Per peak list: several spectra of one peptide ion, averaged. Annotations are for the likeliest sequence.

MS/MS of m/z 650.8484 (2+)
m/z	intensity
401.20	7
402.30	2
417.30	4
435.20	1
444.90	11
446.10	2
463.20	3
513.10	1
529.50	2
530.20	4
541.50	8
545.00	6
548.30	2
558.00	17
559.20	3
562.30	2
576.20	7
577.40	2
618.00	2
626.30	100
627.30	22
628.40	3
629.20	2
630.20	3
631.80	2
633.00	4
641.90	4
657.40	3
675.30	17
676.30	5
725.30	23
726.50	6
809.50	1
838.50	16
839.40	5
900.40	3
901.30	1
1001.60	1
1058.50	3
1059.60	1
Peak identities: y3 (401.20); y3 iso1 (402.30); b4 (463.20); b5 (576.20); y5 (626.30); y5 iso1 (627.30); parent-H2O²⁺ (641.90); b6-H2O (657.40); b6 (675.30); b6 iso1 (676.30); y6 (725.30); y7 (838.50); y7 iso1 (839.40); b8 (900.40); b8 iso1 (901.30); y9 (1058.50); y9 iso1 (1059.60)
Rank 1: ELGYLVPQPER
How sure: confident
Mods: none
Chemical formula: C59H93N15O18
Explained intensity: 71%
Bond coverage: 5 of 10
Protein: Malate synthase G (glcB, P37330)
Species: Escherichia coli

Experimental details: The sample derives from Escherichia coli. Fragmentation method: CID. The fragment scans are low resolution (about ±0.5 m/z).